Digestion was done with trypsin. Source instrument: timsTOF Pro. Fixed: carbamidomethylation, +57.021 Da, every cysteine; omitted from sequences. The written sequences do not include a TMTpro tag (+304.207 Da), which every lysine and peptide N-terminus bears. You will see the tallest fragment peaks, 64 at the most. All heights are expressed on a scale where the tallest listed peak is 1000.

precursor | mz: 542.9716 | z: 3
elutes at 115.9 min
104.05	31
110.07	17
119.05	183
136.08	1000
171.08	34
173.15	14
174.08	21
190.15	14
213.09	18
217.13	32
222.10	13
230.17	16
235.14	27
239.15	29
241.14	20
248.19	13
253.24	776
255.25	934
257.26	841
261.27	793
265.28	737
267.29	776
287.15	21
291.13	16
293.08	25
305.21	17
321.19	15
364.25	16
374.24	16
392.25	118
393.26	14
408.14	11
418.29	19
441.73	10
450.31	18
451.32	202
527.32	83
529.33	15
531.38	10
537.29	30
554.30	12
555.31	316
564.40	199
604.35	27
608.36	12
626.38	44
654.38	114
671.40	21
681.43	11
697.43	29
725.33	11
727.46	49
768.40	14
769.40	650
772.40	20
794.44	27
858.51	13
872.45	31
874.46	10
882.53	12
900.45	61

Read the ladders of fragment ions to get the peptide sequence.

Precursor (3+) at m/z 542.9716: neutral mass 1625.893 Da.

y ions in order from the C-terminus, measured from water plus a proton (19.018):
y1 451.32: +432.30 = K(+304.21)
y2 564.40: +113.08 = L/I
y3 727.46: +163.06 = Y
y4 858.51: +131.05 = M
Interval from the last y ion to the full peptide (MH+): 768.39 = a gap, left open

b ladder as read from the N-terminus, with a proton (1.007) as the base:
b1 392.25: +391.24 = S with the terminal +304.21
b2 555.31: +163.06 = Y
b3 654.38: +99.07 = V
b4 769.40: +115.02 = D
b5 900.45: +131.05 = M
Whole peptide (MH+, less water) minus the last b ion: 708.44 = a gap, left open

Record: peptide SYVDMYLK, matched; mass 1625.898 Da, calculated. Telling L from I takes more than these masses.

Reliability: confident
Interpreted peaks: 104.05: Imm-M; 136.08: Imm-Y; 305.21: whole tag; 364.25: a1; 392.25: b1; 451.32: y1; 527.32: a2; 537.29: parent-NH3+++; 555.31: b2; 564.40: y2; 626.38: a3; 654.38: b3; 727.46: y3; 769.40: b4; 858.51: y4; 872.45: a5; 900.45: b5